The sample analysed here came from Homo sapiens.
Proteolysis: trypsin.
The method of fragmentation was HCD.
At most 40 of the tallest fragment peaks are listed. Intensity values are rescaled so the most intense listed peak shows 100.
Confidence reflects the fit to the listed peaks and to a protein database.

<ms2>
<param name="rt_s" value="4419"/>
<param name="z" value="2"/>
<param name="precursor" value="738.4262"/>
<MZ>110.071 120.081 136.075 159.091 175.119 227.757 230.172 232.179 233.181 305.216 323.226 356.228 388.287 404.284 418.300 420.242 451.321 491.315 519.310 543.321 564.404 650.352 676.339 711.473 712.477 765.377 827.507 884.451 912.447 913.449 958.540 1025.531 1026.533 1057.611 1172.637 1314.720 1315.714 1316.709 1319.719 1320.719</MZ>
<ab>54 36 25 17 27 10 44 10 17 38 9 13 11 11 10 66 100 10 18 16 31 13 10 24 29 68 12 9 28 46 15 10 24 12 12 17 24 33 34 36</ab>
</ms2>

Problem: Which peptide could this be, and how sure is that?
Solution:
* [TMTpro]-DVMDFIK[TMTpro] [0.99]

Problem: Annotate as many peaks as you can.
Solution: 120.081 (imm F), 305.216 (intact tag), 420.242 (b1), 451.321 (y1), 491.315 (a2), 519.310 (b2), 564.404 (y2), 650.352 (b3), 711.473 (y3), 765.377 (b4), 884.451 (a5), 912.447 (b5), 1025.531 (b6)

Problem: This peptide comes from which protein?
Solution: Zinc finger ZZ-type and EF-hand domain-containing protein 1 (ZZEF1, O43149), residues 1559 to 1565.

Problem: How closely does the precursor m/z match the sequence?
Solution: Theoretical m/z = 738.4248, thus error = +1.9 ppm.

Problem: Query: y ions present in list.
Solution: y1, y2 and y3.

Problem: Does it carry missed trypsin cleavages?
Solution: It has none.